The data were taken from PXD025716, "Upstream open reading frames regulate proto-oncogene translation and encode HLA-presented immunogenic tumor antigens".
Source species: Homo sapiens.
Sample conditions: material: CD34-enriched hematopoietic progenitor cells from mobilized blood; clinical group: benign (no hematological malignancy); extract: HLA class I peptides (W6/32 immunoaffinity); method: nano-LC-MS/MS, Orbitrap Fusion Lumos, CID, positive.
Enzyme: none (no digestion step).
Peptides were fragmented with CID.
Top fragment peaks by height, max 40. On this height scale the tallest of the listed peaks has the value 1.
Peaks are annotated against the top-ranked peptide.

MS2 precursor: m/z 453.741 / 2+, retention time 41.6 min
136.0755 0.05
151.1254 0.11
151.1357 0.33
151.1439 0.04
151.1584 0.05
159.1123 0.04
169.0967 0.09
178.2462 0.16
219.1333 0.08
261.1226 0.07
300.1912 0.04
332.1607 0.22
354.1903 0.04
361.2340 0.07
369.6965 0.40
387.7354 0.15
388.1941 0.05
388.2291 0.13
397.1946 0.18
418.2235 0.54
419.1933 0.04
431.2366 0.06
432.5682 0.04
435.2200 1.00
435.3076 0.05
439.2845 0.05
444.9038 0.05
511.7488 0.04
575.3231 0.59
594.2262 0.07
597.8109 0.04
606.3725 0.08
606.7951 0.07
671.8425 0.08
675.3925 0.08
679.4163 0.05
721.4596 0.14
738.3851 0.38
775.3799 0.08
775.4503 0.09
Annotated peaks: 136.0755 is imm(Y), 169.0967 is b2, 219.1333 is y2, 261.1226 is internal PY, 332.1607 is b3, 369.6965 is y6^2, 388.1941 is b7^2, 418.2235 is y7^2, 575.3231 is y5, 738.3851 is y6, 775.3799 is b7
Match: APYPKMSL (confidence 0.99)
PTMs: none | Monoisotopic mass: 905.4681 Da | Explained intensity: 43% | Taxon: Homo sapiens | Order taken from the database: P4-M6